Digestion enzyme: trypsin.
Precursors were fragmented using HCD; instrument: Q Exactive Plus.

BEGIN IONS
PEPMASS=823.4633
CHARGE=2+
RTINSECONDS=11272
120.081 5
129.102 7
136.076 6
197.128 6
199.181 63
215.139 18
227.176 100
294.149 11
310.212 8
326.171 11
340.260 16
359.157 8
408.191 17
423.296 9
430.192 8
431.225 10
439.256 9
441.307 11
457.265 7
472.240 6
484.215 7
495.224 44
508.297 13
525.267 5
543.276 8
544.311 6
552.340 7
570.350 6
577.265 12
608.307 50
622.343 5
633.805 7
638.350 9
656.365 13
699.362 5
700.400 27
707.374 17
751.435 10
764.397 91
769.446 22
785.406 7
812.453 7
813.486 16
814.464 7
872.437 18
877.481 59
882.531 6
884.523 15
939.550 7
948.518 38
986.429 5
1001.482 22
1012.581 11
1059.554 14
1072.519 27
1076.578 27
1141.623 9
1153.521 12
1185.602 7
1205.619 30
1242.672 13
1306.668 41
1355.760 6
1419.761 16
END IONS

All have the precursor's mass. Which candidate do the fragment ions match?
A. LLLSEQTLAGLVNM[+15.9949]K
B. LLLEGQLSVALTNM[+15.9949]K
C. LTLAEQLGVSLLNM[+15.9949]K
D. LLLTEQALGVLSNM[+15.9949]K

Answer: D
b and y ions with a match: 6 for A, 6 for B, 7 for C and 19 for D.

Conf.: confident
Identified fragments: 129.102 y1-18 | 197.128 int. LT-18 | 199.181 a2 | 215.139 int. LT | 227.176 b2 | 294.149 y2 | 340.260 b3 | 359.157 int. TEQ | 408.191 y3 | 423.296 b4-18 | 430.192 int. TEQA | 431.225 y4-64 | 441.307 b4 | 457.265 int. LLTE | 472.240 int. LTEQ | 495.224 y4 | 544.311 y5-64 | 552.340 b5-18 | 570.350 b5 | 608.307 y5 | 700.400 y7-64 | 707.374 y6 | 751.435 b7-18 | 764.397 y7 | 769.446 b7 | 813.486 y8-64 | 814.464 prec-18^2+ | 877.481 y8 | 882.531 b8 | 884.523 y9-64 | 939.550 b9 | 948.518 y9 | 1012.581 y10-64 | 1059.554 y10-17 | 1076.578 y10 | 1141.623 y11-64 | 1205.619 y11 | 1242.672 y12-64 | 1306.668 y12 | 1355.760 y13-64 | 1419.761 y13